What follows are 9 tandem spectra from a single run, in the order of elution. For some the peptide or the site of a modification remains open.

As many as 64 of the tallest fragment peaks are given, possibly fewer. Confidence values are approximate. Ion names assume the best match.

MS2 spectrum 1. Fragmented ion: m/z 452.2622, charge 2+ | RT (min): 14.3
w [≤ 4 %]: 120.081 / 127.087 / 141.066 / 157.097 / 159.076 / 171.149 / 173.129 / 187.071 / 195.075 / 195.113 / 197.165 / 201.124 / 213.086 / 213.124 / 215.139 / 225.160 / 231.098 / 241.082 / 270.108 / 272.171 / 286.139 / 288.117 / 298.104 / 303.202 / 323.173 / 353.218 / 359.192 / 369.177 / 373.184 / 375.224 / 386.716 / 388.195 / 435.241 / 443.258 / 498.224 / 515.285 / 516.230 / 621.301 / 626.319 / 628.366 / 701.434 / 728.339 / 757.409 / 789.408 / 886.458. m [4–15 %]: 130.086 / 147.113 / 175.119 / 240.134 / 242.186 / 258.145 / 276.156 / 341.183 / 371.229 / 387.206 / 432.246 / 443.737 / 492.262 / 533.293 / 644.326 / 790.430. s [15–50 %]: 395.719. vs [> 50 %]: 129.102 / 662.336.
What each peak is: y1-H2O at 129.102, y1-NH3 at 130.086, int TG-H2O at 141.066, y1 at 147.113, int GV at 157.097, int TG at 159.076, int ET-H2O at 213.086, b2-NH3 at 225.160, int ET at 231.098, b2 at 242.186, y2-H2O at 258.145, int ETG-H2O at 270.108, y2 at 276.156, int GVE at 286.139, int ETG at 288.117, int KET-H2O at 341.183, b3-H2O at 353.218, int KET at 359.192, b3 at 371.229, y3 at 375.224, y7-H2O^2 at 386.716, y7-NH3^2 at 387.206, y7^2 at 395.719, y4 at 432.246, prec-H2O^2 at 443.258, y5-H2O at 515.285, y5 at 533.293, b6 at 628.366, y6-H2O at 644.326, y6 at 662.336, b7 at 757.409, y7 at 790.430
Top hit: LKETGVEK - almost certain
Calculated monoisotopic mass: 902.5073 Da
Precursor neutral mass: 902.510 Da

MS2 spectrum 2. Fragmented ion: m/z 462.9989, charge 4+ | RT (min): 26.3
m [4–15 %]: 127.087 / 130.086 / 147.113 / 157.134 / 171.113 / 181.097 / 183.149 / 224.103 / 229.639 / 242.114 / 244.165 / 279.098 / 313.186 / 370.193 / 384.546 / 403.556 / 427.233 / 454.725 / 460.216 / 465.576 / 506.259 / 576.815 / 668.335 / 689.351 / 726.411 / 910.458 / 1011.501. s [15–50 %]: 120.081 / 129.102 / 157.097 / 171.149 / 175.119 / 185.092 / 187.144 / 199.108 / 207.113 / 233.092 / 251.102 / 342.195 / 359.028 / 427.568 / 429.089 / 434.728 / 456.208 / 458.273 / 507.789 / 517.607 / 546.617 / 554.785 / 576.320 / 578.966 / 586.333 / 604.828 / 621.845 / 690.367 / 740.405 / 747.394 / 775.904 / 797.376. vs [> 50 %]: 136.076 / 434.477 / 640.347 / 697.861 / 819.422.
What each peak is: int GV-CO at 129.102, int GV at 157.097, y1 at 175.119, a2 at 183.149, int PS at 185.092, int PSG-H2O at 224.103, y4^2 at 229.639, int PSG at 242.114, y6-NH3^2 at 313.186, y10^3 at 384.546, y11^3 at 403.556, y12^3 at 427.233, y12^3 isotope at 427.568, y17^4 at 434.477, y17^4 isotope at 434.728, int PSGVD at 456.208, y4 at 458.273, y13^3 at 465.576, y9^2 at 507.789, y15^3 at 517.607, y16^3 at 546.617, y10^2 at 576.320, y17^3 at 578.966, y11^2 at 604.828, y12^2 at 640.347, y13-NH3^2 at 689.351, y13^2 at 697.861, y14^2 at 747.394, y15^2 at 775.904, y16^2 at 819.422
Top hit: IPSGVDAGHSERAIPVSR picked at isotope +1 - almost certain
Calculated monoisotopic mass: 1846.9650 Da
Precursor neutral mass: 1847.966 Da (M+1 peak)

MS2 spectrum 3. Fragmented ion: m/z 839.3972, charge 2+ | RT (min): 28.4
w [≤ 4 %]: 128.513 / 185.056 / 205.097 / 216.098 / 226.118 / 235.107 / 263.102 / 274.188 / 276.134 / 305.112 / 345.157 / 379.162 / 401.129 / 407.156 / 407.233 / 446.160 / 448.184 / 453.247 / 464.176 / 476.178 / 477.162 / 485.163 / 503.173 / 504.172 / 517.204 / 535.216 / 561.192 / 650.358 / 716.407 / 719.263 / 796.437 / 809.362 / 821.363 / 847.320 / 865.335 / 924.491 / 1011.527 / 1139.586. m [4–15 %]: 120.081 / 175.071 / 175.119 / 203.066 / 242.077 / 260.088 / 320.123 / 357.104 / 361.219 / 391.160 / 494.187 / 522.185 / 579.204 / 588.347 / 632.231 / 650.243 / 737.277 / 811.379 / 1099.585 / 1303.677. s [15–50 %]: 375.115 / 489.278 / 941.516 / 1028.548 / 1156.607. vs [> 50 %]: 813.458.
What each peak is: imm(F) at 120.081, a2 at 175.071, y1 at 175.119, b2-H2O at 185.056, b2 at 203.066, int FG at 205.097, int SQ at 216.098, int QP at 226.118, int DF-CO at 235.107, b3-H2O at 242.077, b3 at 260.088, int DF at 263.102, y2 at 274.188, int FGA at 276.134, int GDF at 320.123, b4-H2O at 357.104, y3 at 361.219, b4 at 375.115, int DFGA at 391.160, int SGDF at 407.156, int QPQV at 453.247, y4 at 489.278, a5 at 494.187, b5-H2O at 504.172, b5 at 522.185, b6-H2O at 561.192, b6 at 579.204, y5 at 588.347, b7-H2O at 632.231, b7 at 650.243, y6 at 716.407, b8-H2O at 719.263, b8 at 737.277, y7-NH3 at 796.437, y7 at 813.458, b9-H2O at 847.320, b9 at 865.335, y8-NH3 at 924.491, y8 at 941.516, y9-NH3 at 1011.527, y9 at 1028.548, y10 at 1099.585, y11-NH3 at 1139.586, y11 at 1156.607, y12 at 1303.677
Top hit: DSGDFGASQPQVQSVR - more likely than not
Precursor neutral mass: 1676.780 Da

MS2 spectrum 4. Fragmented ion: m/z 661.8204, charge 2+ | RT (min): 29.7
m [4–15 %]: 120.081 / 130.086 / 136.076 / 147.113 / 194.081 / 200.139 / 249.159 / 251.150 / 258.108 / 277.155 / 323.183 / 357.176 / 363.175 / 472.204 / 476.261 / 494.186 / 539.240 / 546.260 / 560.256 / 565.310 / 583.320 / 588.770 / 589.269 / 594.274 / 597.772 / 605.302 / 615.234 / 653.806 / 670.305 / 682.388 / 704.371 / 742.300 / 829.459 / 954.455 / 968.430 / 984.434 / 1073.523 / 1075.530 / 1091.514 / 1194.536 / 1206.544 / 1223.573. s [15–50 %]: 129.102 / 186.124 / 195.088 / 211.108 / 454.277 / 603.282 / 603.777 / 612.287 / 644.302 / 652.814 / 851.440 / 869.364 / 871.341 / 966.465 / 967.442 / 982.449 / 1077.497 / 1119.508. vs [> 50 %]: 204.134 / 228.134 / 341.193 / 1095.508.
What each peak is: imm(F) at 120.081, y1-H2O at 129.102, y1-NH3 at 130.086, y1 at 147.113, y2-H2O at 186.124, int HG at 195.088, a2 at 200.139, y2 at 204.134, b2-NH3 at 211.108, b2 at 228.134, int IH at 251.150, int QE at 258.108, y3-H2O at 323.183, y3 at 341.193, b3 at 357.176, y4 at 454.277, b4 at 494.186, b9^2 at 560.256, y5-H2O at 565.310, y5 at 583.320, b10^2 at 588.770, b10^2 isotope at 589.269, y10-H2O^2 at 603.282, y10-NH3^2 at 603.777, y10^2 at 612.287, prec-H2O^2 at 652.814, y6 at 682.388, y7 at 829.459, b7 at 869.364, a8 at 954.455, y8 at 966.465, b8 at 982.449, y9-H2O at 1077.497, a9 at 1091.514, y9 at 1095.508, b9 at 1119.508, y10-NH3 at 1206.544, y10 at 1223.573
Top hit: VQEDFVEIHGK plus a sodium ion in place of a proton (+21.982 Da), site not determined - highly likely
Precursor neutral mass: 1321.626 Da

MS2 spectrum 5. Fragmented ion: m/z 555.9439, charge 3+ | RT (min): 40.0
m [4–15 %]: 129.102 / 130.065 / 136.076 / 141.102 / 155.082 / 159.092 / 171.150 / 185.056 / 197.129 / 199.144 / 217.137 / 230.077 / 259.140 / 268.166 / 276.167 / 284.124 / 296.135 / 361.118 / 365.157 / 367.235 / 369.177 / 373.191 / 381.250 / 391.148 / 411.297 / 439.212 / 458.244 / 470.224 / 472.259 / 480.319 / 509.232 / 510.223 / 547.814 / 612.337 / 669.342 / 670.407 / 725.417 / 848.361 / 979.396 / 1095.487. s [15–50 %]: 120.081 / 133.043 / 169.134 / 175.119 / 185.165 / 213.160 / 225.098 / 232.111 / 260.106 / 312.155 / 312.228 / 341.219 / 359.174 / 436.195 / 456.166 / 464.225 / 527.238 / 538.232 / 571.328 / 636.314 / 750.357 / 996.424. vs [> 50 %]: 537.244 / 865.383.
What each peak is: imm(C(cam)) at 133.043, int VV-CO at 171.150, y1 at 175.119, a2 at 185.165, int VV at 199.144, b2 at 213.160, int N(+0.98)N at 230.077, int VC(+57.02)-CO at 232.111, y2-NH3 at 259.140, int VC(+57.02) at 260.106, y2 at 276.167, b3 at 312.228, int VVC(+57.02) at 359.174, int MN(+0.98)N at 361.118, int C(+57.02)VM at 391.148, b4 at 411.297, y3 at 436.195, int VVVC(+57.02) at 458.244, y4 at 537.244, b5 at 571.328, y5 at 636.314, y6 at 750.357, y7-NH3 at 848.361, y7 at 865.383, y8-NH3 at 979.396, y8 at 996.424, y9 at 1095.487
Top hit: LVVVC(+57.02)VMN(+0.98)NVTC(+57.02)TR - highly likely; or LVVVC(+57.02)VMNN(+0.98)VTC(+57.02)TR - less likely
Localization is not certain.
Calculated monoisotopic mass: 1664.8048 Da
Precursor neutral mass: 1664.810 Da

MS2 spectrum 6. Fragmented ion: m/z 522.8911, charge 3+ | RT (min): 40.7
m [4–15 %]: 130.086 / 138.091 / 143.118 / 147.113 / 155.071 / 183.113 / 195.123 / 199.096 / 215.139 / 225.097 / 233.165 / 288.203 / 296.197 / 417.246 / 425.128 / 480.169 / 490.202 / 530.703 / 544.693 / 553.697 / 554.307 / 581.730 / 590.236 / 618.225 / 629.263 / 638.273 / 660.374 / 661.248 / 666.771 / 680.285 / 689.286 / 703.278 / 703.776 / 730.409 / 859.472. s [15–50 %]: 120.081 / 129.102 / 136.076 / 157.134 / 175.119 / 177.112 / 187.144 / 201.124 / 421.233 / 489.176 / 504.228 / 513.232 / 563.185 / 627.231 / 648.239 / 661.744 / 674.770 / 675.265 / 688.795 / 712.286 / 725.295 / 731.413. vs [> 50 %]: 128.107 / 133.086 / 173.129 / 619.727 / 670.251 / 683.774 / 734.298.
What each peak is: imm(F) at 120.081, y1-H2O at 129.102, y1-NH3 at 130.086, y1 at 147.113, a2 at 173.129, b2-H2O at 183.113, b2 at 201.124, b3-H2O at 296.197, y8-H2O^2 at 480.169, y8^2 at 489.176, y9-H2O^2 at 544.693, y9^2 at 553.697, y10-H2O^2 at 618.225, y10^2 at 627.231, y11-H2O^2 at 674.770, y11-NH3^2 at 675.265, y11^2 at 683.774, y12-H2O^2 at 725.295, y12^2 at 734.298
Top hit: VTLFEGENFQGC(+57.02)K with a calcium ion in place of two protons (+37.947 Da) (unlocalised) - highly likely
Precursor neutral mass: 1565.651 Da

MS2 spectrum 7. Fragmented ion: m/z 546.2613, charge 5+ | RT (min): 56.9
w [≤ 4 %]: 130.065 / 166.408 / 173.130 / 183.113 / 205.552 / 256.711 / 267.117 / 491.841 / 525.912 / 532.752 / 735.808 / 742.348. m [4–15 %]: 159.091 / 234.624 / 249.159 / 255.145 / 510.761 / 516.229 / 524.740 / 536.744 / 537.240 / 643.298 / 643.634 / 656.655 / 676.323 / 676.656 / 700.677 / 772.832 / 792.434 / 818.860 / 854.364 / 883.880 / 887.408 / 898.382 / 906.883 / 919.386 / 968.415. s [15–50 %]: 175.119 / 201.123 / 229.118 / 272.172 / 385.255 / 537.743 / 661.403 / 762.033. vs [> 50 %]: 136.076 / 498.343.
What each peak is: imm(Y) at 136.076, imm(W) at 159.091, y1 at 175.119, a2 at 201.123, b2 at 229.118, y2-NH3 at 255.145, y2 at 272.172, y3 at 385.255, y4 at 498.343, y15^3 at 643.298, y5 at 661.403, y16^3 at 676.323, y18^3 at 762.033, b17^2 at 968.415
Top hit: VEGGTWAVYERPNFAGYMYILPR plus a calcium ion in place of two protons (+37.947 Da), site not determined - about even
Precursor neutral mass: 2726.270 Da

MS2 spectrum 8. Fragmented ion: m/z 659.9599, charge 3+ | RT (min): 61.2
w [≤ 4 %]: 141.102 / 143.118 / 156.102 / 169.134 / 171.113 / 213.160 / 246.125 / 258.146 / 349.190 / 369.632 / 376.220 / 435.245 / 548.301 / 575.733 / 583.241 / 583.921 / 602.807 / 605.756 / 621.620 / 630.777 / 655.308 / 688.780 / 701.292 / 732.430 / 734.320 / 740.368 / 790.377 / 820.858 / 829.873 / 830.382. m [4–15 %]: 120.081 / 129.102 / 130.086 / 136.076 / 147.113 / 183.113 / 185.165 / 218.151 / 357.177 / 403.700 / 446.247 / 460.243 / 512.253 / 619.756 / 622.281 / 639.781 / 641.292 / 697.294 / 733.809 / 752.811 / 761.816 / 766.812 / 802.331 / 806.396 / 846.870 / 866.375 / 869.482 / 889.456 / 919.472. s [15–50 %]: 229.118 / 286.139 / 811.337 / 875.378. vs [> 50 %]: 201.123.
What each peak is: nothing assigned
Top hit: unidentified
Precursor neutral mass: 1976.858 Da

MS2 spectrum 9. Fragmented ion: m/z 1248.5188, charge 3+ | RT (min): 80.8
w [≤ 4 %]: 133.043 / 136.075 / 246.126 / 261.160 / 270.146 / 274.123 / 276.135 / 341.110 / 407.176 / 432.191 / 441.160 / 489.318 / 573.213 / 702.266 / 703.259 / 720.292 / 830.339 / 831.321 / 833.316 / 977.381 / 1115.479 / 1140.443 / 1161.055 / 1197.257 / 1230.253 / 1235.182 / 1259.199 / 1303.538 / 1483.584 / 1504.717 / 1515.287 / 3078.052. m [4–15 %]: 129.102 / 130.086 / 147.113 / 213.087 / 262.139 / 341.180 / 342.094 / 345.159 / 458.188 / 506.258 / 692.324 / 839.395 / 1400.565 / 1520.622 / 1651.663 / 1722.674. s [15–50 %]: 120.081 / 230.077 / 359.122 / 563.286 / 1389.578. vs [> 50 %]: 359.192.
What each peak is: imm(F) at 120.081, y1-H2O at 129.102, y1-NH3 at 130.086, imm(C(cam)) at 133.043, imm(Y) at 136.075, y1 at 147.113, int PD at 213.087, b2 at 230.077, int C(+57.02)I-CO at 246.126, int FL at 261.160, y2 at 262.139, int C(+57.02)I at 274.123, int FQ at 276.135, b3-H2O at 341.110, y3-H2O at 341.180, b3-NH3 at 342.094, int C(+57.02)IA at 345.159, b3 at 359.122, y3 at 359.192, int C(+57.02)VF at 407.176, int SC(+57.02)IA at 432.191, b4-NH3 at 441.160, b4 at 458.188, y4 at 506.258, y5 at 563.286, b5 at 573.213, y6 at 692.324, b6-H2O at 702.266, b6-NH3 at 703.259, b6 at 720.292, b7-H2O at 830.339, b7-NH3 at 831.321, y7 at 839.395, b8 at 977.381, b9 at 1140.443, y11 at 1389.578, y12 at 1520.622, y13 at 1651.663, y14 at 1722.674
Top hit: DNEVDFQEYC(+57.02)VFLSC(+57.02)IAMMC(+57.02)NEFFEGFPDK picked at isotope +2 - almost certain
Calculated monoisotopic mass: 3740.5278 Da
Precursor neutral mass: 3742.535 Da (M+2 peak)

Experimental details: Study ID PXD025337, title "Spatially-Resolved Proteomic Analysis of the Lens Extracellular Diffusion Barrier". Material from Bos taurus was analysed. Sample details: material: lens cortex (laser capture microdissected). Digestion was done with trypsin. Run on Q Exactive Plus, fragmented with HCD.